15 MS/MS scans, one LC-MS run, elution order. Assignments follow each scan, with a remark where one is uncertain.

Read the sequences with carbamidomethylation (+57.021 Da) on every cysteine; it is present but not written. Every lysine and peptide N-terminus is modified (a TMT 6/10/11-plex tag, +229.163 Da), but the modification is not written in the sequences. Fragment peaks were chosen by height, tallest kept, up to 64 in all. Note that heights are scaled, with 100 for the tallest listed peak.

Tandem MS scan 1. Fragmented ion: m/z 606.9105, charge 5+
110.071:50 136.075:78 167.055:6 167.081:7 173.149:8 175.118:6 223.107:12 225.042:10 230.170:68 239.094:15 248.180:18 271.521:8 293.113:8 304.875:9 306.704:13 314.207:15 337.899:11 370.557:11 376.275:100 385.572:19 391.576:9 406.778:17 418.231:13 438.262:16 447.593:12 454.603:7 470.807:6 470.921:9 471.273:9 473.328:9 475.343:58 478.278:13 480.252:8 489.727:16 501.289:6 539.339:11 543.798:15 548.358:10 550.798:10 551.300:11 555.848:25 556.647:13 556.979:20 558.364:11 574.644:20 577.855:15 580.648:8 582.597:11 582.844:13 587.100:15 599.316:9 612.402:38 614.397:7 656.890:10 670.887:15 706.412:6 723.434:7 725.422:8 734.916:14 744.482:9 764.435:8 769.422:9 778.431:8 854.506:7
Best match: RKS[Phospho]QVNGEAGSYEMTNQHVK, 90%
Formula: C117[13C]12H212N34[15N]3O42PS | Protein: CTD small phosphatase-like protein 2 (CTDSPL2, Q05D32) | Position in protein: 102-121
Annotation: imm. H (110.071) | imm. Y (136.075) | intact tag (230.170) | y3(2+) (306.704) | y1 (376.275) | b3-98(2+) (406.778) | b4-98(2+) (470.807) | y2 (475.343) | y6(2+) (478.278) | y7(2+) (543.798) | y8-18(2+) (599.316) | y3 (612.402) | y4-17 (723.434) | y5 (854.506)

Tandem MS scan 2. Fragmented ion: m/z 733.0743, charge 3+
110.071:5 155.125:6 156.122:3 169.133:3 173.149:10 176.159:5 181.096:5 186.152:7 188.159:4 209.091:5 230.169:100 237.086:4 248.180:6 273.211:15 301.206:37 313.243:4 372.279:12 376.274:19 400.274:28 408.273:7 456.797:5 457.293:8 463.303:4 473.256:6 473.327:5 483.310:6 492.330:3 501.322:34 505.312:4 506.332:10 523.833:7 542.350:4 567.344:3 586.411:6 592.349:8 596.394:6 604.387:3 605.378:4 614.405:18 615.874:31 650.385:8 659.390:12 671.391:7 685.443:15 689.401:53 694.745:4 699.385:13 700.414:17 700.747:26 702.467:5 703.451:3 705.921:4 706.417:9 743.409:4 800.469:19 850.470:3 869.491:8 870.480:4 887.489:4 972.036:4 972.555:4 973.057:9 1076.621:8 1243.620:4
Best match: AVTIANS[Phospho]PSKPSEK picked at isotope +1, 90%
Formula: C85[13C]12H166N20[15N]3O31P
Annotation: intact tag (230.169) | a1 (273.211) | b1 (301.206) | a2 (372.279) | y1 (376.274) | b2 (400.274) | a3 (473.327) | b3-18 (483.310) | b3 (501.322) | y2 (505.312) | y5(2+) (523.833) | internal-PSK (542.350) | y6(2+) (567.344) | a4 (586.411) | y3 (592.349) | b4-18 (596.394) | b4 (614.405) | y7(2+) (615.874) | y8-98(2+) (650.385) | y4-18 (671.391) | b5 (685.443) | y4 (689.401)

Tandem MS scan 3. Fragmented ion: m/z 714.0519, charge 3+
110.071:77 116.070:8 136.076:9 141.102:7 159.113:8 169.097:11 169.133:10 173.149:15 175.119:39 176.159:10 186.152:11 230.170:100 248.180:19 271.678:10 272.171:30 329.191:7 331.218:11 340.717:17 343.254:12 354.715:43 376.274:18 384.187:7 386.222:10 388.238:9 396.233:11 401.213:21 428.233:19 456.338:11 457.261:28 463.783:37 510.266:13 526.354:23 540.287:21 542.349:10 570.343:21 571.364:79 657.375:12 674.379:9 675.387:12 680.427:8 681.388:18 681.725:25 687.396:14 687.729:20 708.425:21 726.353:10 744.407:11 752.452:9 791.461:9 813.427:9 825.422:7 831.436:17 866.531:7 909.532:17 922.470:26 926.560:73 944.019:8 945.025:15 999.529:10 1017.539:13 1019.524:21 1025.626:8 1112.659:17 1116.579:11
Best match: TGS[Phospho]ISSSVSVPAKPER, 70%; else TGSISS[Phospho]SVSVPAKPER, 10%; else TGSIS[Phospho]SSVSVPAKPER, 10%; else TGSISSS[Phospho]VSVPAKPER, 10%
Protein: Zinc finger CCCH domain-containing protein 14 (ZC3H14, Q6PJT7) | Position in protein: 325-340
Annotation (top candidate): y1 (175.119) | intact tag (230.170) | b1 (331.218) | y3-17 (384.187) | b2 (388.238) | y3 (401.213) | b3-98 (457.261) | y6(2+) (463.783) | internal-PAK (526.354) | b4-98 (570.343) | b5-98 (657.375) | p-98(3+) (681.388) | p-98(3+) iso1 (681.725) | b6-98 (744.407) | internal-PAKPE (752.452) | b7-98 (831.436) | y6-17 (909.532) | y6 (926.560) | b9-98 (1017.539) | y7 (1025.626) | y8 (1112.659)

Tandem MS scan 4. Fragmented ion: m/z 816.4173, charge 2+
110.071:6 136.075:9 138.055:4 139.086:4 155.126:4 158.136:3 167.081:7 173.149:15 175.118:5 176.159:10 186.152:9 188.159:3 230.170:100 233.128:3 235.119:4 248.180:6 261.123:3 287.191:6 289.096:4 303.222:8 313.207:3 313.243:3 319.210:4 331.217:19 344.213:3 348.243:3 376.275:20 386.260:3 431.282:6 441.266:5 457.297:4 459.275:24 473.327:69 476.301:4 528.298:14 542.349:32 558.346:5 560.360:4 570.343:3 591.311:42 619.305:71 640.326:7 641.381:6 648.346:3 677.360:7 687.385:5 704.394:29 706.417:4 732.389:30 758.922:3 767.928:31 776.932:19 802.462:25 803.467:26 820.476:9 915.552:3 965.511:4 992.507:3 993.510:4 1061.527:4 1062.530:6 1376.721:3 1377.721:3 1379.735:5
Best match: TQCIPYS[Phospho]PK, 99%
Formula: C64[13C]8H117N14[15N]2O22PS | Protein: TATA box-binding protein-associated factor RNA polymerase I subunit D (TAF1D, Q9H5J8) | Position in protein: 34-42
Annotation: imm. Y (136.075) | intact tag (230.170) | internal-PY-28 (233.128) | internal-PY (261.123) | internal-QC (289.096) | a1 (303.222) | b1 (331.217) | y1 (376.275) | a2 (431.282) | b2-18 (441.266) | b2 (459.275) | y2 (473.327) | y3-98 (542.349) | a3 (591.311) | b3 (619.305) | y3 (640.326) | a4 (704.394) | b4 (732.389) | y5-98 (802.462) | y6-98 (915.552) | b6 (992.507) | b7-98 (1061.527)

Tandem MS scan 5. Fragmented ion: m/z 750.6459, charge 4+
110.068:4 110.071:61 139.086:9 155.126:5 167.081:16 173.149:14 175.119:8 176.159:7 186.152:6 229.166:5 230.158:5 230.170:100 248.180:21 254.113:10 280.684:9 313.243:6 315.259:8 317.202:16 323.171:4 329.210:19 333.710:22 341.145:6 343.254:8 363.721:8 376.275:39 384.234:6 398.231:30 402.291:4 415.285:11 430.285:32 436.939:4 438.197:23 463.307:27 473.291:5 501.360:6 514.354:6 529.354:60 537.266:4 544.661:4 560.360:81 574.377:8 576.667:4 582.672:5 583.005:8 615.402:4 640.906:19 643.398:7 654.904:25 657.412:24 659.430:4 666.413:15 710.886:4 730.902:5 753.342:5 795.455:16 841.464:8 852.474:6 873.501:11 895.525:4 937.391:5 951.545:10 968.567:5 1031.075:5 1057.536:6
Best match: SLVHEVGKPPQDVTDDS[Phospho]PPSK, 98%
Formula: C120[13C]12H215N29[15N]3O44P | Protein: Msx2-interacting protein (SPEN, Q96T58) | Position in protein: 1206-1226
Annotation: imm. H (110.071) | intact tag (230.170) | y3(2+) (280.684) | b1 (317.202) | internal-PPQ (323.171) | y4(2+) (329.210) | b4(2+) (333.710) | internal-PQD (341.145) | y5-98(2+) (363.721) | y1 (376.275) | b5(2+) (398.231) | a2 (402.291) | internal-GK (415.285) | b2 (430.285) | b8(3+) (436.939) | internal-PPQD (438.197) | y2 (463.307) | a3 (501.360) | internal-VGK (514.354) | b3 (529.354) | internal-PPQDV (537.266) | y3 (560.360) | b12(3+) (582.672) | b12(3+) iso1 (583.005) | internal-EVGK (643.398) | b8(2+) (654.904) | y4 (657.412) | b4 (666.413) | b5 (795.455) | y6-98 (841.464) | b12(2+) (873.501) | b7 (951.545) | b15(2+) (1031.075) | y8-98 (1057.536)

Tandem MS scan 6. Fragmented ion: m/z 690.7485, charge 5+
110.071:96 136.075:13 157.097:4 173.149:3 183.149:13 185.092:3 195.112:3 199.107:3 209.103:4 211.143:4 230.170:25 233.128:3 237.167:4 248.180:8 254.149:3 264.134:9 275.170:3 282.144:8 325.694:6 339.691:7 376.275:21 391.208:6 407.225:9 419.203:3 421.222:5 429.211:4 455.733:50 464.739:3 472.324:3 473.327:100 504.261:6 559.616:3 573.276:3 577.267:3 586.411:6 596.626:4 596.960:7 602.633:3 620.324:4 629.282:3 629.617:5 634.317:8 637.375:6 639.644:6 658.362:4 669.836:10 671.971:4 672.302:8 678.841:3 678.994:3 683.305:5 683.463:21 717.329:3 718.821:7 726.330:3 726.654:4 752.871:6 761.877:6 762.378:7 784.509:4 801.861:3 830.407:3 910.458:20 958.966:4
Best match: YREYS[Phospho]PPYAPSHQQYPPSHATPLPK, 99%
Formula: C151[13C]8H232N37[15N]2O45P | Protein: Zinc finger CCCH domain-containing protein 4 (ZC3H4, Q9UPT8) | Position in protein: 155-179
Annotation: imm. H (110.071) | imm. Y (136.075) | internal-PS-28 (157.097) | internal-PL-28 (183.149) | internal-PS (185.092) | internal-PP (195.112) | internal-TP (199.107) | internal-HA (209.103) | internal-PL (211.143) | intact tag (230.170) | y2(2+) (237.167) | internal-PPS-18 (264.134) | b2(2+) (275.170) | internal-PPS (282.144) | b3(2+) (339.691) | y1 (376.275) | internal-PPSH (419.203) | b4(2+) (421.222) | internal-PPYA (429.211) | b5-98(2+) (455.733) | y2 (473.327) | b6-98(2+) (504.261) | y3 (586.411) | b13(3+) (629.282) | b13(3+) iso1 (629.617) | b8-98(2+) (634.317) | y10(2+) (637.375) | b9-98(2+) (669.836) | b14(3+) (671.971) | b14(3+) iso1 (672.302) | b8(2+) (683.305) | y4 (683.463) | b9(2+) (718.821) | b15(3+) (726.330) | b11-98(2+) (761.877) | b11-98(2+) iso1 (762.378) | y5 (784.509) | b11-18(2+) (801.861) | b12-98(2+) (830.407) | b5-98 (910.458)

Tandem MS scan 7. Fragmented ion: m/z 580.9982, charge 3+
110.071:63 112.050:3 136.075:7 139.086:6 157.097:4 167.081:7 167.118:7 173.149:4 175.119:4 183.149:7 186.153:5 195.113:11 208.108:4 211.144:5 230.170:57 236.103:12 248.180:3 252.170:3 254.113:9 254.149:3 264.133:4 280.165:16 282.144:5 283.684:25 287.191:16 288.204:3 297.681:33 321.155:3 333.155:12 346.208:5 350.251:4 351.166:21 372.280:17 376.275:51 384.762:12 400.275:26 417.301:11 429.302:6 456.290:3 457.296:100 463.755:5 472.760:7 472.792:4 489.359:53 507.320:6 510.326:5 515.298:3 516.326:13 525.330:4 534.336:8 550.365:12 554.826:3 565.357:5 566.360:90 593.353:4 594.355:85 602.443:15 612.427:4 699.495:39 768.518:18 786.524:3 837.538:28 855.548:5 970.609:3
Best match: GLGHPPSS[Phospho]PLLK, 85%; else GLGHPPS[Phospho]SPLLK, 15%
Formula: C71[13C]8H132N17[15N]2O22P | Protein: Protein Wiz (WIZ, O95785) | Position in protein: 976-987
Annotation (top candidate): imm. H (110.071) | internal-PP-28 (167.118) | internal-PL-28 (183.149) | internal-PP (195.113) | internal-PL (211.144) | intact tag (230.170) | internal-PPS-18 (264.133) | internal-PPS (282.144) | b1 (287.191) | b4(2+) (297.681) | b5(2+) (346.208) | y4(2+) (350.251) | a2 (372.280) | y1 (376.275) | y5-98(2+) (384.762) | b2 (400.275) | a3 (429.302) | b3 (457.296) | b8-98(2+) (472.760) | y2 (489.359) | y8-98(2+) (525.330) | a4 (566.360) | b4 (594.355) | y3 (602.443) | y4 (699.495) | y5-98 (768.518) | y6-98 (855.548)

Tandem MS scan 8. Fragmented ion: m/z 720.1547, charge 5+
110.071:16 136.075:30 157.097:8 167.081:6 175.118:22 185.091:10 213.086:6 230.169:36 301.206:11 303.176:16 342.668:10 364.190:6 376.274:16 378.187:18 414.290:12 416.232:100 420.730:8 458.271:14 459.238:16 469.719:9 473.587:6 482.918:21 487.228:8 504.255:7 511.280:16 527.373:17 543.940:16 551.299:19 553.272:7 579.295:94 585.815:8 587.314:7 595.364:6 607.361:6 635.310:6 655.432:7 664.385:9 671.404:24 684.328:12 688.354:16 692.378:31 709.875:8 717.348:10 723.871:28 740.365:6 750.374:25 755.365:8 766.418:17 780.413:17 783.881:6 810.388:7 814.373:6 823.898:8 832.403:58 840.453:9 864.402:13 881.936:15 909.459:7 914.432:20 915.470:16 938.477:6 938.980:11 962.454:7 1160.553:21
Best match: ADYIPS[Phospho]HRHSAIIVPSYRPTPDYETVM[Oxidation]R, 55%; else ADYIPSHRHS[Phospho]AIIVPSYRPTPDYETVM[Oxidation]R, 35%
Protein: Tyrosine-protein phosphatase non-receptor type 14 (PTPN14, Q15678) | Position in protein: 423-450
Annotation (top candidate): imm. H (110.071) | imm. Y (136.075) | internal-PS-28 (157.097) | internal-PS-18 (167.081) | y1 (175.118) | internal-PS (185.091) | internal-PD (213.086) | intact tag (230.169) | b1 (301.206) | b2 (416.232) | y4-64 (458.271) | y4-18 (504.255) | a3 (551.299) | b12(3+) (553.272) | b3 (579.295) | y5-64 (587.314) | a4 (664.385) | b10-98(2+) (688.354) | b4 (692.378) | b11-98(2+) (723.871) | y6-64 (750.374) | b12-98(2+) (780.413) | y6 (814.373) | y14-64(2+) (832.403) | y14(2+) (864.402) | y8-64 (962.454) | y10-64 (1160.553)

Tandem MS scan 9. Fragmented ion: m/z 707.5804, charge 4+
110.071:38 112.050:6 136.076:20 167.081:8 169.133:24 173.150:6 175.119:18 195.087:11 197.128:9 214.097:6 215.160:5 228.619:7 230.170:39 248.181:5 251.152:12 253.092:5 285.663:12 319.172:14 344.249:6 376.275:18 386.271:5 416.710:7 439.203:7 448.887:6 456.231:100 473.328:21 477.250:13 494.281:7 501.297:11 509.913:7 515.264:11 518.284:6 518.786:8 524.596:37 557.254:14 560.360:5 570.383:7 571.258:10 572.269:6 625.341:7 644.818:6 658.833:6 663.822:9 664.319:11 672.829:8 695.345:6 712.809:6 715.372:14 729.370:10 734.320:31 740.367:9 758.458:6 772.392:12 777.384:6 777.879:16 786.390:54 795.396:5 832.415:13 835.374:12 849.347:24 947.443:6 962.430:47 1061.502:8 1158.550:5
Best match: RDS[Phospho]FDDRGPSLNPVLDYDHGSR, 99%
Formula: C114[13C]4H181N35[15N]O43P | Protein: Matrin-3 (MATR3, P43243) | Position in protein: 186-207
Annotation: imm. H (110.071) | imm. Y (136.076) | internal-PV-28 (169.133) | y1 (175.119) | internal-HG (195.087) | internal-PV (197.128) | y4(2+) (228.619) | intact tag (230.170) | b2(2+) (251.152) | internal-DH (253.092) | b3-98(2+) (285.663) | y3 (319.172) | b1 (386.271) | b5-98(2+) (416.710) | y4-17 (439.203) | y4 (456.231) | b2 (501.297) | b12(3+) (557.254) | y5 (571.258) | b10-98(2+) (672.829) | b10-18(2+) (712.809) | b11-98(2+) (729.370) | y6 (734.320) | b12-98(2+) (786.390) | b5-98 (832.415) | b12(2+) (835.374) | y7 (849.347) | b6-98 (947.443) | y8 (962.430) | y9 (1061.502) | y10 (1158.550)

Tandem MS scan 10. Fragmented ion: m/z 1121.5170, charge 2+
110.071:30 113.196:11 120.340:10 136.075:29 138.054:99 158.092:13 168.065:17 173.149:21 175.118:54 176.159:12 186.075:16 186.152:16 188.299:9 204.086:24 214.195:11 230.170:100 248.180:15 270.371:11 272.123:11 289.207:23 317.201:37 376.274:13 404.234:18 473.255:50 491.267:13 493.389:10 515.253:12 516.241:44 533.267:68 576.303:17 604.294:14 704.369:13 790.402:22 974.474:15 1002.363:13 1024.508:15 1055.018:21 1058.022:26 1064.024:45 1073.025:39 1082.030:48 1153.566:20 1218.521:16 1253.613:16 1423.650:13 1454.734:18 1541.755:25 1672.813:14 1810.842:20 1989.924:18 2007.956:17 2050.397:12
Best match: SSSMS[Phospho]SLTGAYASGIPSSSR, 50%; else SSSMSS[Phospho]LTGAYASGIPSSSR, 25%; else SSS[Phospho]MSSLTGAYASGIPSSSR, 10%
Protein: Nuclear envelope pore membrane protein POM 121 (POM121, Q96HA1) | Position in protein: 391-410
Annotation (top candidate): imm. Y (136.075) | y1-17 (158.092) | y1 (175.118) | intact tag (230.170) | internal-PSS (272.123) | a1 (289.207) | b1 (317.201) | b2 (404.234) | b3-18 (473.255) | b3 (491.267) | y5-18 (515.253) | y5-17 (516.241) | y5 (533.267) | b4-18 (604.294) | y8 (790.402) | y10 (1024.508) | b10 (1218.521) | y13 (1253.613)

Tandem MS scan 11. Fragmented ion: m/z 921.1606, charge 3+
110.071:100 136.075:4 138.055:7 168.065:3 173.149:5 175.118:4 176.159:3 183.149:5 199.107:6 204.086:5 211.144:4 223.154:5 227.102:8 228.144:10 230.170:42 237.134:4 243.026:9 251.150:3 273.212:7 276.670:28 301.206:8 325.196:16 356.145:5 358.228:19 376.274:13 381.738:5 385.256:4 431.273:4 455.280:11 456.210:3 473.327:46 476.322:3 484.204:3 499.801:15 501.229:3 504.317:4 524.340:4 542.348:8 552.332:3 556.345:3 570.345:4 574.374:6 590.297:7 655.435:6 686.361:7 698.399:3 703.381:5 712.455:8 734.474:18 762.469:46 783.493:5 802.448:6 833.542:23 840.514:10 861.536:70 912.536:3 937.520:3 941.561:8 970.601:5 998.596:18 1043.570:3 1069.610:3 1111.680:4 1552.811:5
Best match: AGPPPLVHIPEEGAQTGAGLS[Phospho]PK, 99%
Formula: C115[13C]8H200N29[15N]2O38P | Protein: Phospholipid phosphatase-related protein type 3 (PLPPR3, Q6T4P5) | Position in protein: 488-510
Annotation: imm. H (110.071) | internal-PL-28 (183.149) | internal-PE-28 (199.107) | internal-PL (211.144) | internal-HI-28 (223.154) | internal-PE (227.102) | intact tag (230.170) | internal-VH (237.134) | internal-HI (251.150) | a1 (273.212) | b1 (301.206) | internal-PEE (356.145) | b2 (358.228) | y1 (376.274) | b3 (455.280) | y2 (473.327) | internal-PEEGA (484.204) | b8(2+) (499.801) | internal-PPPLV (504.317) | a4 (524.340) | y3-98 (542.348) | b4 (552.332) | b9(2+) (556.345) | y4-98 (655.435) | y5-98 (712.455) | a6 (734.474) | b6 (762.469) | y6-98 (783.493) | a7 (833.542) | y7-98 (840.514) | b7 (861.536) | y8-98 (941.561) | a8 (970.601) | b8 (998.596) | y9-98 (1069.610) | b9 (1111.680) | y14-98 (1552.811)

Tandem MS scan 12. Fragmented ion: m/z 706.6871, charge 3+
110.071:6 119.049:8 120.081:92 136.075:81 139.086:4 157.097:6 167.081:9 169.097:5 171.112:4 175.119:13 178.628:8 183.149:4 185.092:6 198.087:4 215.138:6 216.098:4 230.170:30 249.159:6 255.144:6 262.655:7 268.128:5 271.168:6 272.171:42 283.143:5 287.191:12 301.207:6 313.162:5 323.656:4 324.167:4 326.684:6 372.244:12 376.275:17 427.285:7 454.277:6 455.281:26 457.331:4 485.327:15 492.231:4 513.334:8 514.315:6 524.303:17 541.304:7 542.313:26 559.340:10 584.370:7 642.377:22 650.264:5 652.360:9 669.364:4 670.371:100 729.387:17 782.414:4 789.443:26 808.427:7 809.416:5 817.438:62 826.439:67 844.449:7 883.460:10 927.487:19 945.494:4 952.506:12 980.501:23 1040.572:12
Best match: GPASQFYITPSTSLS[Phospho]PR, 95%
Formula: C89[13C]4H146N22[15N]O31P | Protein: YLP motif-containing protein 1 (YLPM1, P49750) | Position in protein: 815-831
Annotation: imm. F (120.081) | imm. Y (136.075) | internal-PS-28 (157.097) | internal-PS-18 (167.081) | internal-PA (169.097) | y1 (175.119) | internal-PS (185.092) | internal-SQ-18 (198.087) | internal-IT (215.138) | internal-SQ (216.098) | intact tag (230.170) | y2-17 (255.144) | y2 (272.171) | b1 (287.191) | a3 (427.285) | y4-98 (454.277) | b3 (455.281) | a4 (514.315) | b4-18 (524.303) | y5-98 (541.304) | b4 (542.313) | a5 (642.377) | b5-18 (652.360) | b5 (670.371) | y7-98 (729.387) | a6 (789.443) | b6 (817.438) | y8-98 (826.439) | y9-98 (927.487) | a7 (952.506) | b7 (980.501) | y10-98 (1040.572)

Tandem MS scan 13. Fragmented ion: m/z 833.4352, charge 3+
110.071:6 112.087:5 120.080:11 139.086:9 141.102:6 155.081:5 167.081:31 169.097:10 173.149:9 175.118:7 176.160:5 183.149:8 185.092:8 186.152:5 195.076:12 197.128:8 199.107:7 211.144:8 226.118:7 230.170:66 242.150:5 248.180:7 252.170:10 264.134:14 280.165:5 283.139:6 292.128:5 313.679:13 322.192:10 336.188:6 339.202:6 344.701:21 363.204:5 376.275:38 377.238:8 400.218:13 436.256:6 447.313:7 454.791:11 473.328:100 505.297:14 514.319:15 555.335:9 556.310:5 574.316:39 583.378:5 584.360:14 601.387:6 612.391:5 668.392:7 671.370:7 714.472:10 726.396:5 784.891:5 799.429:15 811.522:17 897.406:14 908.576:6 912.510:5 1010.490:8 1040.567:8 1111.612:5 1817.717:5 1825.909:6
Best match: FQS[Phospho]PQIQATIS[Phospho]PPLQPK, 85%; else FQS[Phospho]PQIQAT[Phospho]ISPPLQPK, 15%
Formula: C102[13C]8H180N24[15N]2O35P2 | Protein: ATP-dependent RNA helicase DHX29 (DHX29, Q7Z478) | Position in protein: 190-206
Annotation (top candidate): imm. F (120.080) | internal-PL-28 (183.149) | internal-PL (211.144) | internal-PQ (226.118) | intact tag (230.170) | internal-QI (242.150) | internal-PQI (339.202) | y1 (376.275) | b1 (377.238) | internal-PPLQ (436.256) | y6(2+) (454.791) | y2 (473.328) | b2 (505.297) | b3-98 (574.316) | y3-18 (583.378) | y3-17 (584.360) | y3 (601.387) | b4-98 (671.370) | y4 (714.472) | b5-98 (799.429) | y5 (811.522) | b5 (897.406) | y6 (908.576) | b6-98 (912.510) | b6 (1010.490) | b7-98 (1040.567) | b8-98 (1111.612)

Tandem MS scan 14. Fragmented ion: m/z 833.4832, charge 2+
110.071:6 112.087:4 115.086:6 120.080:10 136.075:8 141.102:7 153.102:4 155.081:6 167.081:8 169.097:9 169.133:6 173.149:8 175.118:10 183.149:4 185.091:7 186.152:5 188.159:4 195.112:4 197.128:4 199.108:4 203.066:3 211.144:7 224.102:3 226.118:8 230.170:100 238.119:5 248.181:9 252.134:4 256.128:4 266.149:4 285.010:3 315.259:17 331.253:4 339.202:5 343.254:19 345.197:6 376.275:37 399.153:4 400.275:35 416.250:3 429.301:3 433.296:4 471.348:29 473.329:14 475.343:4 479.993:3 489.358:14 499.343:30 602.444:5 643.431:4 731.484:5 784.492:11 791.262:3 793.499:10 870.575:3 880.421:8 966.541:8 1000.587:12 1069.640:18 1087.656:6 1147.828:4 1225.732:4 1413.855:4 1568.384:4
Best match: IGVPS[Phospho]ATEIIK, 70%; else IGVPSAT[Phospho]EIIK, 30%
Protein: Nucleolar RNA helicase 2 (DDX21, Q9NR30) | Position in protein: 563-573
Annotation (top candidate): intact tag (230.170) | a1 (315.259) | b1 (343.254) | y1 (376.275) | b2 (400.275) | a3 (471.348) | y2 (489.358) | b3 (499.343) | y3 (602.444) | y4 (731.484) | p-98(2+) (784.492) | b8-98 (966.541) | y8-98 (1069.640) | y10-98 (1225.732)

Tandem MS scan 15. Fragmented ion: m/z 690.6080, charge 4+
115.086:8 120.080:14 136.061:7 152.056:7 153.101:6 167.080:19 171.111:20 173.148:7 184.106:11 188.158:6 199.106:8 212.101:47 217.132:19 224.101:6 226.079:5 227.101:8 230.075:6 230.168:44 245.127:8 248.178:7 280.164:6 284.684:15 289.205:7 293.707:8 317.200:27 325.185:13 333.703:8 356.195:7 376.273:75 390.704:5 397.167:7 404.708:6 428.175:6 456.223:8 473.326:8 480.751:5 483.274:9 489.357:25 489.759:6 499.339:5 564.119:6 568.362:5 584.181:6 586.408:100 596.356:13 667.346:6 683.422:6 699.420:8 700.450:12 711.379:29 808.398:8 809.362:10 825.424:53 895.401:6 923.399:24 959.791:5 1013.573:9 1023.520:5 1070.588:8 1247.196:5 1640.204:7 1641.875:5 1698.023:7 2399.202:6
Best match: SPS[Phospho]LDNPTPFPNLGPSENPLK, 90%; else S[Phospho]PSLDNPTPFPNLGPSENPLK, 10%
Formula: C115[13C]8H194N27[15N]2O40P | Protein: Interferon regulatory factor 3 (IRF3, Q14653) | Position in protein: 173-193
Annotation (top candidate): imm. F (120.080) | internal-LG (171.111) | internal-NP-28 (184.106) | internal-PT (199.106) | internal-NP (212.101) | internal-PF-28 (217.132) | internal-DN (230.075) | intact tag (230.168) | internal-PF (245.127) | a1 (289.205) | y3(2+) (293.707) | b1 (317.200) | internal-PNL (325.185) | y1 (376.273) | internal-DNPT (428.175) | internal-PFPN (456.223) | b3-98 (483.274) | y2 (489.357) | y3 (586.408) | b4-98 (596.356) | y4-17 (683.422) | y4 (700.450) | b5-98 (711.379) | b5 (809.362) | b6-98 (825.424) | a6 (895.401) | b6 (923.399) | y7 (1013.573) | b8-98 (1023.520) | y8 (1070.588)

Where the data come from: Organism: Homo sapiens. The proteins were cleaved with trypsin. Instrument: Q Exactive.